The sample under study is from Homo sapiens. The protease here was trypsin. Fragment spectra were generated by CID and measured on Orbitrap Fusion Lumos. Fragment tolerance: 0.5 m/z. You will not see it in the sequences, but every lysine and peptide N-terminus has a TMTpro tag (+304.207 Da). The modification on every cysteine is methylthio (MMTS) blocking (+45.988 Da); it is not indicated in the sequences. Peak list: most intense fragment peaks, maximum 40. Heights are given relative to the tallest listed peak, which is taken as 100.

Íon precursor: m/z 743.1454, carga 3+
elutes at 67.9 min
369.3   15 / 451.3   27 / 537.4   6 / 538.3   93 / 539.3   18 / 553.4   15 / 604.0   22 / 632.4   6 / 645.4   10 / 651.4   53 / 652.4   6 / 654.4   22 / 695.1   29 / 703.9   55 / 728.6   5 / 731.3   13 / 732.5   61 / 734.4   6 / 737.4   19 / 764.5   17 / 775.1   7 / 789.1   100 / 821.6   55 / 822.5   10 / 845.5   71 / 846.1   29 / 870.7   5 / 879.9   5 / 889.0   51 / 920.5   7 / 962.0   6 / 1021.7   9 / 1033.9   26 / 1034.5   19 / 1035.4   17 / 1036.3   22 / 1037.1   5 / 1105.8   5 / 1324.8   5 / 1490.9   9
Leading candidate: KPGTITTVGLLSK (confident, 99%)
Chemical formula: C83[13C]21H182N18[15N]6O27 | Error: +0.5 ppm | Matched intensity: 80% | Cleavages seen: 9 of 12 | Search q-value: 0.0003 | From protein: Histone-lysine N-methyltransferase ASH1L (ASH1L, Q9NR48) | Location: 324-336 | Organism: Homo sapiens | Residues the ladder does not order: P2-I5
Peak labels: [(451.3, "y1"), (538.3, "y2"), (651.4, "y3"), (764.5, "y4"), (821.6, "y5"), (920.5, "y6"), (1021.7, "y7"), (1490.9, "y12"), (369.3, "b1 2+"), (1105.8, "b5"), (604.0, "b6 2+"), (654.4, "b7 2+"), (703.9, "b8 2+"), (732.5, "b9 2+"), (789.1, "b10 2+"), (845.5, "b11 2+"), (889.0, "b12 2+"), (645.4, "b7-H2O 2+"), (695.1, "b8-H2O 2+"), (879.9, "b12-H2O 2+"), (553.4, "b5 2+ or y8-NH3 2+"), (539.3, "y2 M+1"), (652.4, "y3 M+1"), (822.5, "y5 M+1")]